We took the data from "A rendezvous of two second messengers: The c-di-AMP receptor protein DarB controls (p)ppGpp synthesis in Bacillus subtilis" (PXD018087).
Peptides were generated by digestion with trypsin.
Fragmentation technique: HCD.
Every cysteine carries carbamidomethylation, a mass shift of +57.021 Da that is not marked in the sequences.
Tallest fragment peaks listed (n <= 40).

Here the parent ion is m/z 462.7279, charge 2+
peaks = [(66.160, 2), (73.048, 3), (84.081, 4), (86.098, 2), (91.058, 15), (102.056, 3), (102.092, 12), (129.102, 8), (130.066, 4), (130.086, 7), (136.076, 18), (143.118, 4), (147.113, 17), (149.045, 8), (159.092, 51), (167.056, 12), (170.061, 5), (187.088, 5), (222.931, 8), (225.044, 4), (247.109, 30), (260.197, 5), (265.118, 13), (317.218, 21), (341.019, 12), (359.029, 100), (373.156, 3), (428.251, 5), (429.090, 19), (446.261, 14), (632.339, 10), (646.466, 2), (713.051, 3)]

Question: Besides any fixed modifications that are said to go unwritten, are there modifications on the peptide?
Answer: No, there is none to report.

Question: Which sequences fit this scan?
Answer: EYWEGLK [confident]

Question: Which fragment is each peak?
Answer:
84.081,Imm-K-NH3
86.098,Imm-L/I
102.056,a1
129.102,y1-H2O
130.086,y1-NH3
136.076,Imm-Y
147.113,y1
159.092,Imm-W
260.197,y2
265.118,a2
317.218,y3
428.251,y4-H2O
446.261,y4
632.339,y5

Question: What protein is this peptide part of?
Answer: Foldase protein PrsA (prsA, P24327), residues 128 to 134.

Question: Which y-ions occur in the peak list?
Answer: y1, y2, y3, y4 and y5.